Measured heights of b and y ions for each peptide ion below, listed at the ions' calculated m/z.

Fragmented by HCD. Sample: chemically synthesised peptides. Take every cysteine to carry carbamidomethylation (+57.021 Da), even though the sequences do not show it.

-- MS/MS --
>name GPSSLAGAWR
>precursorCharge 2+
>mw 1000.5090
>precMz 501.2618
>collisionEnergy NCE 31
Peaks
mz 155.081 intens 200 = b2
mz 175.119 intens 150 = y1
mz 242.114 intens 110 = b3
mz 329.146 intens 30 = b4
mz 361.198 intens 40 = y2
mz 424.225 intens 30 = y8++
mz 432.235 intens 40 = y3
mz 442.230 intens 30 = b5
mz 472.751 intens 60 = y9++
mz 489.257 intens 410 = y4
mz 513.267 intens 10 = b6
mz 560.294 intens 999 = y5
mz 673.378 intens 280 = y6
mz 760.410 intens 310 = y7
mz 827.405 intens 30 = b9
mz 847.442 intens 470 = y8

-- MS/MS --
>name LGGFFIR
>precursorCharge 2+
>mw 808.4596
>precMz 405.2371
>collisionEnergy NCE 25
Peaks
mz 171.113 intens 150 = b2
mz 175.119 intens 40 = y1
mz 228.134 intens 50 = b3
mz 288.203 intens 30 = y2
mz 435.271 intens 130 = y3
mz 582.340 intens 60 = y4
mz 639.361 intens 400 = y5
mz 696.383 intens 999 = y6

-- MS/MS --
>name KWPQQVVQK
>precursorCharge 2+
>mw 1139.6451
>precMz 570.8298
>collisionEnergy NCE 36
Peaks
mz 147.113 intens 130 = y1
mz 275.171 intens 90 = y2
mz 315.182 intens 120 = b2
mz 334.679 intens 30 = b5++
mz 374.240 intens 110 = y3
mz 413.743 intens 190 = y7++
mz 473.308 intens 90 = y4
mz 506.782 intens 30 = y8++
mz 540.293 intens 40 = b4
mz 601.367 intens 110 = y5
mz 668.352 intens 40 = b5
mz 729.425 intens 80 = y6
mz 767.420 intens 60 = b6
mz 826.478 intens 999 = y7
mz 866.488 intens 40 = b7
mz 1012.557 intens 90 = y8

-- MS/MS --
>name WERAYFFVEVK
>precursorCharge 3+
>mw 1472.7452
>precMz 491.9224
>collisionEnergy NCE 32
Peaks
mz 147.113 intens 649 = y1
mz 237.650 intens 20 = y4++
mz 246.181 intens 999 = y2
mz 272.137 intens 20 = b4++
mz 311.184 intens 50 = y5++
mz 353.669 intens 30 = b5++
mz 375.224 intens 290 = y3
mz 427.203 intens 20 = b6++
mz 472.230 intens 100 = b3
mz 474.292 intens 599 = y4
mz 543.267 intens 160 = b4
mz 579.819 intens 130 = y9++
mz 621.361 intens 589 = y5
mz 644.340 intens 749 = y10++
mz 706.331 intens 509 = b5
mz 768.429 intens 200 = y6
mz 853.399 intens 380 = b6
mz 931.492 intens 20 = y7
mz 1000.468 intens 140 = b7
mz 1002.529 intens 30 = y8
mz 1099.536 intens 40 = b8
mz 1228.579 intens 20 = b9

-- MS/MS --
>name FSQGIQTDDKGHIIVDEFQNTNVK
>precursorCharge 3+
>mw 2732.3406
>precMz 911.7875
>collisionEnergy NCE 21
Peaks
mz 714.349 intens 999 = b13++
mz 770.891 intens 999 = b14++
mz 820.426 intens 999 = b15++
mz 871.465 intens 500 = y15++
mz 1094.511 intens 500 = y9
mz 1101.045 intens 500 = y19++
mz 1193.580 intens 500 = y10

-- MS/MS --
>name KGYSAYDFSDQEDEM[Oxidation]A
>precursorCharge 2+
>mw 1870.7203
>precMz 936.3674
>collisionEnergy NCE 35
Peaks
mz 186.124 intens 50 = b2
mz 237.090 intens 999 = y2
mz 349.187 intens 210 = b3
mz 366.133 intens 100 = y3
mz 436.219 intens 110 = b4
mz 466.711 intens 20 = b8++
mz 481.160 intens 60 = y4
mz 507.256 intens 310 = b5
mz 567.741 intens 30 = b10++
mz 610.202 intens 40 = y5
mz 631.770 intens 20 = b11++
mz 670.320 intens 390 = b6
mz 696.291 intens 40 = b12++
mz 738.261 intens 10 = y6
mz 753.805 intens 20 = b13++
mz 785.346 intens 509 = b7
mz 932.415 intens 310 = b8
mz 1019.447 intens 170 = b9
mz 1134.474 intens 250 = b10
mz 1262.532 intens 90 = b11
mz 1391.575 intens 50 = b12
mz 1506.602 intens 30 = b13

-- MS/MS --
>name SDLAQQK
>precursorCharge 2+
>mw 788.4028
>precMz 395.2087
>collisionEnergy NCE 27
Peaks
mz 147.113 intens 180 = y1
mz 203.066 intens 529 = b2
mz 275.171 intens 210 = y2
mz 294.179 intens 140 = y5++
mz 316.150 intens 150 = b3
mz 403.230 intens 160 = y3
mz 474.267 intens 999 = y4
mz 587.351 intens 849 = y5
mz 702.378 intens 160 = y6

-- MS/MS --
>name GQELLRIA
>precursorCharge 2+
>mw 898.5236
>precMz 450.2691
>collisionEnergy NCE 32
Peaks
mz 186.087 intens 390 = b2
mz 203.139 intens 40 = y2
mz 293.208 intens 10 = y5++
mz 315.130 intens 100 = b3
mz 359.240 intens 210 = y3
mz 472.324 intens 440 = y4
mz 585.408 intens 509 = y5
mz 697.399 intens 70 = b6
mz 714.451 intens 999 = y6

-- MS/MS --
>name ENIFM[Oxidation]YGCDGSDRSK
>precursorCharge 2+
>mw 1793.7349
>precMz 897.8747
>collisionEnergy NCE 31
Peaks
mz 147.113 intens 50 = y1
mz 234.145 intens 40 = y2
mz 244.093 intens 999 = b2
mz 357.177 intens 529 = b3
mz 390.246 intens 300 = y3
mz 491.206 intens 20 = y9++
mz 504.245 intens 120 = b4
mz 505.273 intens 70 = y4
mz 572.738 intens 60 = y10++
mz 592.305 intens 50 = y5
mz 646.256 intens 160 = y11++
mz 649.326 intens 619 = y6
mz 651.281 intens 100 = b5
mz 719.790 intens 340 = y12++
mz 764.353 intens 170 = y7
mz 776.332 intens 240 = y13++
mz 814.344 intens 50 = b6
mz 833.353 intens 100 = y14++
mz 924.384 intens 200 = y8
mz 981.405 intens 929 = y9
mz 1144.469 intens 909 = y10
mz 1146.423 intens 40 = b9
mz 1291.504 intens 340 = y11
mz 1438.573 intens 260 = y12
mz 1551.657 intens 20 = y13

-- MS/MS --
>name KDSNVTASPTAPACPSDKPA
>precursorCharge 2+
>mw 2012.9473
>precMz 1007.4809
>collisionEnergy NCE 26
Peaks
mz 187.108 intens 110 = y2
mz 244.129 intens 100 = b2
mz 315.203 intens 250 = y3
mz 445.204 intens 90 = b4
mz 544.273 intens 320 = b5
mz 614.314 intens 519 = y6
mz 645.320 intens 210 = b6
mz 716.357 intens 370 = b7
mz 774.345 intens 130 = y7
mz 785.383 intens 120 = y16++
mz 803.389 intens 839 = b8
mz 914.431 intens 290 = b18++
mz 942.435 intens 769 = y9
mz 943.433 intens 180 = y19++
mz 962.957 intens 80 = b19++
mz 1001.490 intens 170 = b10
mz 1013.472 intens 120 = y10
mz 1072.527 intens 999 = b11
mz 1211.573 intens 929 = y12
mz 1240.617 intens 150 = b13
mz 1298.604 intens 450 = y13
mz 1369.642 intens 90 = y14
mz 1400.647 intens 350 = b14
mz 1470.689 intens 310 = y15

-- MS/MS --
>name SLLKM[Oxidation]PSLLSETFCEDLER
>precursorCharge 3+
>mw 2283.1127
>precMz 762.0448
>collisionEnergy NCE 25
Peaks
mz 175.119 intens 155 = y1
mz 201.123 intens 250 = b2
mz 304.162 intens 119 = y2
mz 314.207 intens 95 = b3
mz 343.699 intens 12 = b6++
mz 387.215 intens 95 = b7++
mz 411.177 intens 131 = y6++
mz 417.246 intens 119 = y3
mz 442.302 intens 59 = b4
mz 443.757 intens 95 = b8++
mz 484.711 intens 143 = y7++
mz 500.299 intens 143 = b9++
mz 532.273 intens 190 = y4
mz 535.235 intens 95 = y8++
mz 543.815 intens 107 = b10++
mz 589.338 intens 107 = b5
mz 608.336 intens 48 = b11++
mz 643.272 intens 59 = y10++
mz 658.860 intens 143 = b12++
mz 661.315 intens 357 = y5
mz 686.391 intens 83 = b6
mz 699.814 intens 48 = y11++
mz 773.423 intens 131 = b7
mz 812.410 intens 12 = b14++
mz 821.346 intens 999 = y6
mz 848.398 intens 36 = y14++
mz 886.507 intens 571 = b8
mz 921.916 intens 24 = y15++
mz 968.414 intens 761 = y7
mz 985.964 intens 36 = y16++
mz 999.591 intens 285 = b9
mz 1042.506 intens 95 = y17++
mz 1069.462 intens 619 = y8
mz 1086.623 intens 83 = b10
mz 1198.505 intens 238 = y9
mz 1215.665 intens 71 = b11
mz 1285.536 intens 440 = y10
mz 1316.713 intens 59 = b12
mz 1398.621 intens 71 = y11
mz 1463.781 intens 24 = b13
mz 1695.789 intens 12 = y14

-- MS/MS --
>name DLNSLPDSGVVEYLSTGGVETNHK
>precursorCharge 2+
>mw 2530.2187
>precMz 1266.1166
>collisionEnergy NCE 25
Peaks
mz 229.118 intens 10 = b2
mz 284.172 intens 20 = y2
mz 343.161 intens 40 = b3
mz 398.215 intens 20 = y3
mz 430.193 intens 200 = b4
mz 499.262 intens 50 = y4
mz 543.277 intens 190 = b5
mz 628.305 intens 60 = y5
mz 755.357 intens 30 = b7
mz 784.395 intens 40 = y7
mz 841.416 intens 100 = y8
mz 842.389 intens 30 = b8
mz 888.942 intens 50 = y17++
mz 899.411 intens 20 = b9
mz 942.464 intens 70 = y9
mz 994.982 intens 999 = y19++
mz 998.479 intens 70 = b10
mz 1029.496 intens 190 = y10
mz 1051.524 intens 120 = y20++
mz 1095.040 intens 130 = y21++
mz 1097.547 intens 50 = b11
mz 1142.580 intens 90 = y11
mz 1152.061 intens 90 = y22++
mz 1193.064 intens 20 = b23++
mz 1208.603 intens 100 = y23++
mz 1226.590 intens 50 = b12
mz 1305.643 intens 70 = y12
mz 1389.653 intens 20 = b13
mz 1434.686 intens 40 = y13
mz 1533.754 intens 30 = y14